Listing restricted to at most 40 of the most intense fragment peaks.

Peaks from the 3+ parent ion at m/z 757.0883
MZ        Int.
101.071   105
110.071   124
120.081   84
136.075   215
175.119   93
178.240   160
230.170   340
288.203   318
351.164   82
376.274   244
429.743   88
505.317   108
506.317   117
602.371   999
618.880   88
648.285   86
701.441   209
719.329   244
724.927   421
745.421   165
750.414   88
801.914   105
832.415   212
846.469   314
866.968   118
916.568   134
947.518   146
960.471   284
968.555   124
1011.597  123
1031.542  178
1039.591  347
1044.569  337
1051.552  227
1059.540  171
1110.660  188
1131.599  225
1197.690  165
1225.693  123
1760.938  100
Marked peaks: 175.119 -> y1, 288.203 -> y2, 745.421 -> y7, 846.469 -> y8, 947.518 -> y9, 1044.569 -> y10, 1131.599 -> y11, 968.555 -> b10, 1039.591 -> b11, 1225.693 -> b13, 1011.597 -> a11, 1197.690 -> a13
Rank 1: TVIRLPSGSGAVSPTTGSVVDIR
Confidence: 0.90
Modified residues: none
Calculated monoisotopic mass: 2268.2438 Da

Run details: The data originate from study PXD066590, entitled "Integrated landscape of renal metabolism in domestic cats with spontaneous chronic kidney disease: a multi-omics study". This one is from Felis catus. Sample conditions: material: kidney medulla. The peptides result from digestion with trypsin. Tandem mass spectra were obtained on Orbitrap Fusion Lumos.